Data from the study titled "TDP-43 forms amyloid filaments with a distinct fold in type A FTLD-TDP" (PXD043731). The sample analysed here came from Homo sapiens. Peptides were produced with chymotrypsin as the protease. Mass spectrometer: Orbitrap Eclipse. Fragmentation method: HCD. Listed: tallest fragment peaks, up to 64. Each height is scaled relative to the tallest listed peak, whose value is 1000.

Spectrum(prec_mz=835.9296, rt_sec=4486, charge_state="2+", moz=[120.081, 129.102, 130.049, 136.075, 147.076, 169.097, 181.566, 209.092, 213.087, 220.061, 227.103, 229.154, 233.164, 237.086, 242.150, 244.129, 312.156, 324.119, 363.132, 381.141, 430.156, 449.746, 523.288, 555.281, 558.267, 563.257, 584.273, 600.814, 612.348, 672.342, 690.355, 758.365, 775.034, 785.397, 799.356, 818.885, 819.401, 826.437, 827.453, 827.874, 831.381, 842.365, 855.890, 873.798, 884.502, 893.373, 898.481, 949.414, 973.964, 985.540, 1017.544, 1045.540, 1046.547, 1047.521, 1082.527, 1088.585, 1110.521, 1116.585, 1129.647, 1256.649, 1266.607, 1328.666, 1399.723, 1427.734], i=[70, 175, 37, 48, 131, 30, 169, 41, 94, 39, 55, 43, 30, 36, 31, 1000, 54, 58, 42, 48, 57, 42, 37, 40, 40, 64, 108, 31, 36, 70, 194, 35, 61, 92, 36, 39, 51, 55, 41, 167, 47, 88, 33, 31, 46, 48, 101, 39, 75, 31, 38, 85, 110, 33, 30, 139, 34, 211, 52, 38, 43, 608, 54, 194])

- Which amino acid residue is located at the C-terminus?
  Glutamine, Q.

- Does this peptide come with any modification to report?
  Nope.

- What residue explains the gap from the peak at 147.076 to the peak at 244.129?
  Spacing 97.053 -> proline (P), residue mass 97.053.

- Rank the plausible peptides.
  SRGGAEVQIFAPDVPQ (0.95)

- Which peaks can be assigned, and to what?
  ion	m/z
F immonium	120.081
y1-NH3	130.049
y1	147.076
internal AP	169.097
internal PD	213.087
y2-NH3	227.103
internal QI	242.150
y2	244.129
internal PDV	312.156
b9^2	449.746
y5	555.281
b6	558.267
b8	785.397
b9	898.481
b10	1045.540
b10 13C	1046.547
a11	1088.585
b11	1116.585
b13	1328.666
b14	1427.734

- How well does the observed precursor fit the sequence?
  +1.4 ppm, based on a calculated m/z of 835.9285.

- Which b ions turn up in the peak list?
  b6, b8, b9, b10, b11, b13 and b14.

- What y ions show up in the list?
  y1, y2 and y5.

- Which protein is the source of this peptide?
  Glutamine amidotransferase-like class 1 domain-containing protein 3, mitochondrial (GATD3, P0DPI2), residues 71 to 86.